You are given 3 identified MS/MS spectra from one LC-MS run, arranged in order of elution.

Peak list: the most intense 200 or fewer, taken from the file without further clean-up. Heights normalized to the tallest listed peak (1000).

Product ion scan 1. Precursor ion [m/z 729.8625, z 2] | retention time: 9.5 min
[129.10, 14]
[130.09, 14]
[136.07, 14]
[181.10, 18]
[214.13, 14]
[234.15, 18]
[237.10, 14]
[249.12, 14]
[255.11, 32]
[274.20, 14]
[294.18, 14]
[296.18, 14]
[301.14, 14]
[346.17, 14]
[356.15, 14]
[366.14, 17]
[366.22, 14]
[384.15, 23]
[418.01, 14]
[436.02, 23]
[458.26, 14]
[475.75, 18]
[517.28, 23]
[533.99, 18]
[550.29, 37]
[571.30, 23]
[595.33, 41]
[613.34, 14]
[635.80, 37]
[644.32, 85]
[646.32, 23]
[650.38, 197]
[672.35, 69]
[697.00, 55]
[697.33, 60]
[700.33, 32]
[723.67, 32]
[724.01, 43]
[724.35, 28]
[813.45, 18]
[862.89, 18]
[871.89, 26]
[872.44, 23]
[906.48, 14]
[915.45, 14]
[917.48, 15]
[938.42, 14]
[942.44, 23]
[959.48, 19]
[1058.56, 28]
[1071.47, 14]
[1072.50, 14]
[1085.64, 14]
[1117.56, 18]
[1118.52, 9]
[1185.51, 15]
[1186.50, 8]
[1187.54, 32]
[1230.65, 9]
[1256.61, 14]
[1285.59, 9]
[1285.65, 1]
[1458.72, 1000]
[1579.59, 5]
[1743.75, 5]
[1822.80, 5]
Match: DREVAELEENVR, probability 0.90
PTMs: none; Calculated monoisotopic mass: 1457.7110 Da; Error: -0.4 ppm; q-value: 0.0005
Assigned peaks:
255.11 → b2-NH3
384.15 → b3-NH3
517.28 → y4
646.32 → y5
672.35 → y11^2
700.33 → b6
942.44 → b8
959.48 → y8
1058.56 → y9
1458.72 → precursor

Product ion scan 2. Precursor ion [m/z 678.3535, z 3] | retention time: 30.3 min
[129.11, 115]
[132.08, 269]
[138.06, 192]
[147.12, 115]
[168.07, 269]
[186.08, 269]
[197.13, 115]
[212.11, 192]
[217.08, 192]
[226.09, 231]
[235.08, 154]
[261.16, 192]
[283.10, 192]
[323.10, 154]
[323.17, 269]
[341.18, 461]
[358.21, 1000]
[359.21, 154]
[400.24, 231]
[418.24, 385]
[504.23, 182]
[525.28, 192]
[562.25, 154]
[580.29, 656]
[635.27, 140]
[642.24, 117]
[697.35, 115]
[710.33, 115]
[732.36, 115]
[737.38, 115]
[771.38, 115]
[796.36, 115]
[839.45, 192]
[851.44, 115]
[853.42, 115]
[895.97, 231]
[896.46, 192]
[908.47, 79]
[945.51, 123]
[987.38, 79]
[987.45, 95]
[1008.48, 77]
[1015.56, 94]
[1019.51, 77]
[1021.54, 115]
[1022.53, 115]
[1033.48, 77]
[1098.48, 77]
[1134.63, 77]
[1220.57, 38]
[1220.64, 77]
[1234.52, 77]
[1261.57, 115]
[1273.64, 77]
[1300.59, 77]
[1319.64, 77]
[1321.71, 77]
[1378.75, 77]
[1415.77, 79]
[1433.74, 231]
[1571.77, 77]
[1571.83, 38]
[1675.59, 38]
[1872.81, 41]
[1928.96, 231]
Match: NQNGQLGLGHTEDVLVPNK, probability 0.90
PTMs: none; Calculated monoisotopic mass: 2032.0338 Da; Error: +2.4 ppm; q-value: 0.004
Assigned peaks:
226.09 → b2-NH3
261.16 → y2
341.18 → y3-NH3
358.21 → y3
732.36 → b14^2
895.97 → y17^2
1019.51 → b10
1321.71 → y12
1378.75 → y13

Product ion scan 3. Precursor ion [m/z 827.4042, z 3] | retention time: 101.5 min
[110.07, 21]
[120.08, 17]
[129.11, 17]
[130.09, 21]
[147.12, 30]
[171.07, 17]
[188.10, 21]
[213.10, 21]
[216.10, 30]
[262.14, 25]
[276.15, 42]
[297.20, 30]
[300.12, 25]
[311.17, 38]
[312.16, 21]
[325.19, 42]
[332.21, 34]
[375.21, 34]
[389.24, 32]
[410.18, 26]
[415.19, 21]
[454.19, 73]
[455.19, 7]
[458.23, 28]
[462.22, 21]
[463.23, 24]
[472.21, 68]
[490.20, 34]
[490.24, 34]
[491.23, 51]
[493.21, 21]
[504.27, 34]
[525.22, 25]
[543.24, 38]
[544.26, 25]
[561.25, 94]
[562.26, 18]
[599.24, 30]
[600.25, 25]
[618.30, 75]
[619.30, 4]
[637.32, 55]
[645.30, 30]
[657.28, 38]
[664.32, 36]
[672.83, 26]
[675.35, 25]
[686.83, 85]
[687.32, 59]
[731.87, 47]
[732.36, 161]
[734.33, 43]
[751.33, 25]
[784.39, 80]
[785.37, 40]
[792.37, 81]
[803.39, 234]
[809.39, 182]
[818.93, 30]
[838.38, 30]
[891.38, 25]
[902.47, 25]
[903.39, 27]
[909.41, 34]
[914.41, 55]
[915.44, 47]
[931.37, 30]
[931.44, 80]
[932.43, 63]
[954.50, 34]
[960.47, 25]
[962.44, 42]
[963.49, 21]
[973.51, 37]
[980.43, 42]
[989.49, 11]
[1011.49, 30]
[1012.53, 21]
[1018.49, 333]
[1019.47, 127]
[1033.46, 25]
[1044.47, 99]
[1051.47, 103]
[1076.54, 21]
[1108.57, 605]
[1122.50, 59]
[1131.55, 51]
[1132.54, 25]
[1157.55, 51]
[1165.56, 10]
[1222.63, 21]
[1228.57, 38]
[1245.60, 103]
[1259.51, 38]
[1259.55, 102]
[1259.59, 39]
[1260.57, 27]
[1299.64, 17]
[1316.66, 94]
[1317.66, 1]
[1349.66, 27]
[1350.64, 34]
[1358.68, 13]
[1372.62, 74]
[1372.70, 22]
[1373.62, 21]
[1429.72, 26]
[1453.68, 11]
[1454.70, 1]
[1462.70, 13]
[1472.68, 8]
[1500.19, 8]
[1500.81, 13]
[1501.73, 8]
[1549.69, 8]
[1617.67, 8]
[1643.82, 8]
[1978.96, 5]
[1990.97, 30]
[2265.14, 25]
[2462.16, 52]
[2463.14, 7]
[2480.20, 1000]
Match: NTLEDYKEEHIPGAVFFDLDK, probability 0.99
PTMs: none; Calculated monoisotopic mass: 2479.1907 Da; Error: +0.0 ppm; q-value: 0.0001
Assigned peaks:
110.07 → imm. H
120.08 → imm. F
130.09 → y1-NH3
188.10 → a2
216.10 → b2
262.14 → y2
311.17 → b3-H2O
312.16 → b3-NH3
325.19 → internal-PGAV
458.23 → b4
490.24 → y4
637.32 → y5
686.83 → b11^2
784.39 → y6
954.50 → y8
1044.47 → b18-H2O^2
1108.57 → y10
1122.50 → b9
1259.55 → b10
1372.62 → b11
1373.62 → b11 isotope
1990.97 → b17
2265.14 → y19
2480.20 → precursor

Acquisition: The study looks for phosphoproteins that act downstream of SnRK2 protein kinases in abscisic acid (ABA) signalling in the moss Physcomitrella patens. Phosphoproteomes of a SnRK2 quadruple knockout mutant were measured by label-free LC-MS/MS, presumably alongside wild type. Phosphopeptide analysis by LC-MS/MS on a TripleTOF 5600; identification with Mascot and label-free quantification with Skyline. Recorded for this sample: organism: Physcomitrella patens. Peptides were generated by digestion with trypsin. MS used: TripleTOF 5600.